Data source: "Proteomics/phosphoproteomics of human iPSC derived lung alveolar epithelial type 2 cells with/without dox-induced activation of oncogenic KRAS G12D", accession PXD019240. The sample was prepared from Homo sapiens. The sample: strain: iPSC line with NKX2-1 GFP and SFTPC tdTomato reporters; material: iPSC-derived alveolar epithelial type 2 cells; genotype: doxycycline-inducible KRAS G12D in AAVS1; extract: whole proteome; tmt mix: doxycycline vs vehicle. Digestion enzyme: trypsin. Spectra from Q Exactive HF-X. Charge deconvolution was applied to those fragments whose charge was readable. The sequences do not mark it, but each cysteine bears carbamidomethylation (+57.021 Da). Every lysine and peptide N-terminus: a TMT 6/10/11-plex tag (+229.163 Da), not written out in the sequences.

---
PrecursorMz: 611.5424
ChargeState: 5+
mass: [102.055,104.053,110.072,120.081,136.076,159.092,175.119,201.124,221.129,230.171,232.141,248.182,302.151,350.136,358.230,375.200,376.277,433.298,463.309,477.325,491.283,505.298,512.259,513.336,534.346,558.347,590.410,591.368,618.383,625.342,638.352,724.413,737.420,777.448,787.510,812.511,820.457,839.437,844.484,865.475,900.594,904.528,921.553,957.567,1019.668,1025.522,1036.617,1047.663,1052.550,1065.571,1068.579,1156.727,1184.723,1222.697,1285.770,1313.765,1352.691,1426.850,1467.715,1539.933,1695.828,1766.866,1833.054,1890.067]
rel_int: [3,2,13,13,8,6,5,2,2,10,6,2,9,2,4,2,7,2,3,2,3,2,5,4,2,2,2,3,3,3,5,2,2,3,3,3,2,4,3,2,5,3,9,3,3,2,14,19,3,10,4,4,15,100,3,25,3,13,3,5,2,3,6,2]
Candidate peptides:
  AKELFHELIYEGINVDVIHAER, probability 0.99
Molecular formula: C134[13C]8H223N33[15N]2O39 | Calculated monoisotopic mass: 3052.6752 Da | Mass error: +0.2 ppm | Explained intensity: 40% | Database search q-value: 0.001 | Source protein: Probable ATP-dependent RNA helicase DDX52 (DDX52, Q9Y2R4) | Protein positions: 425-446 | Protein's organism: Homo sapiens | Precursor neutral mass: 3052.676 Da | Residues whose order the peaks leave open: A1-E3, Y10-I13, N14-V15, A20-E21
Peak assignments:
  1313.765 b7
  1047.663 b5
  1184.723 b6
  120.081 immonium F
  110.072 immonium H
  1426.850 b8
  230.171 cleaved tag
  136.076 immonium Y
  900.594 b4
  512.259 y4
  1539.933 b9
  175.119 y1
  1156.727 a6
  839.437 y7
  625.342 y5
  1285.770 a7
  1019.668 a5
  787.510 b3
  102.055 immonium E
  1052.550 y9
  724.413 y6
  350.136 YEG internal
  375.200 y3